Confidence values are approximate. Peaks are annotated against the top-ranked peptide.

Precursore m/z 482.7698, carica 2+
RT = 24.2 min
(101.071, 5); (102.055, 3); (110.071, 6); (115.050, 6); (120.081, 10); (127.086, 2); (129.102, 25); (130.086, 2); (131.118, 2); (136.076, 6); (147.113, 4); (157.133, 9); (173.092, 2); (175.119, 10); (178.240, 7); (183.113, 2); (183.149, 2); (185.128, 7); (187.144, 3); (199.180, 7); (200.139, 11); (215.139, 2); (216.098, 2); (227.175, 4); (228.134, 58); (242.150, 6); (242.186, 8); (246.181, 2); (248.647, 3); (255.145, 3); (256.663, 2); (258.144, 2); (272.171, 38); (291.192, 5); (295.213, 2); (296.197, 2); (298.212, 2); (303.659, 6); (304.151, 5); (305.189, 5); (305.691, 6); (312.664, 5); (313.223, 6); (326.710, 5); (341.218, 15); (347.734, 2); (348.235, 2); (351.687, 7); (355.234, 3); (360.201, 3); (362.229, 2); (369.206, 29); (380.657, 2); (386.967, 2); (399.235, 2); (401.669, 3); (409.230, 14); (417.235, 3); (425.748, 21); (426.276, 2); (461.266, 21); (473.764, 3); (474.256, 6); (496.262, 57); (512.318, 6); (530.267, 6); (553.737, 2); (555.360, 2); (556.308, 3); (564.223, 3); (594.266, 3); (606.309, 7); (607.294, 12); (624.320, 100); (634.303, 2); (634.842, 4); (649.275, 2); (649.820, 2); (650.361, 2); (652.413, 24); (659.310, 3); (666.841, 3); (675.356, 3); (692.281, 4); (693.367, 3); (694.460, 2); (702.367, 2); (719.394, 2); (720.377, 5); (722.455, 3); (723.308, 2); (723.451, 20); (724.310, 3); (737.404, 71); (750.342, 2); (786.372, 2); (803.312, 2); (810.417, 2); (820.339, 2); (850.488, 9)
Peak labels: 624.320 y5 | 737.404 y6 | 228.134 b2 | 496.262 y4 | 272.171 y2 | 369.206 y6^2 | 425.748 y7^2 | 341.218 b3 | 409.230 y3 | 607.294 y5-17 | 200.139 a2 | 175.119 y1 | 850.488 y7 | 606.309 y5-18 | 199.180 int. LL-28 | 242.150 int. LQ | 313.223 a3 | 474.256 prec-17^2 | 303.659 y5-18^2 | 115.050 b1 | 110.071 imm. H | 720.377 y6-17 | 312.664 y5^2 | 101.071 imm. Q | 304.151 y5-17^2 | 227.175 int. LL | 473.764 prec-18^2 | 675.356 b6-18 | 417.235 y7-17^2 | 556.308 b5 | 355.234 int. LLQ | 255.145 y2-17 | 693.367 b6 | 360.201 y6-18^2 | 719.394 y6-18 | 216.098 int. QS
Putative peptide: (carb)-ALLQSHPR, 0.90
PTMs: carbamylation on the N-terminus
Formula: C41H69N15O12
Theoretical neutral mass: 963.5250 Da
Precursor mass error: +0.0 ppm
Bond coverage: 7 of 7
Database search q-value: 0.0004
Source protein: Carnitine O-acetyltransferase (CRAT, P43155)
Species: Homo sapiens
Residues whose order the peaks leave open: none

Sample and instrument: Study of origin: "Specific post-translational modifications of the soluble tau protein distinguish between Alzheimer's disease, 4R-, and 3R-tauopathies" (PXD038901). The sample was prepared from Homo sapiens. The study asks whether post-translational modifications of soluble and aggregated tau distinguish Alzheimer's disease, 4R-tauopathies and 3R-tauopathies. Post mortem cortex from Alzheimer's disease, corticobasal degeneration, Pick's disease, frontotemporal lobar degeneration and non-demented control donors was split into sarkosyl-soluble and sarkosyl-insoluble fractions. These were analysed by untargeted and targeted LC-MS/MS. Protease for the digest: trypsin. Instrument: Orbitrap Fusion Lumos; fragmentation: HCD.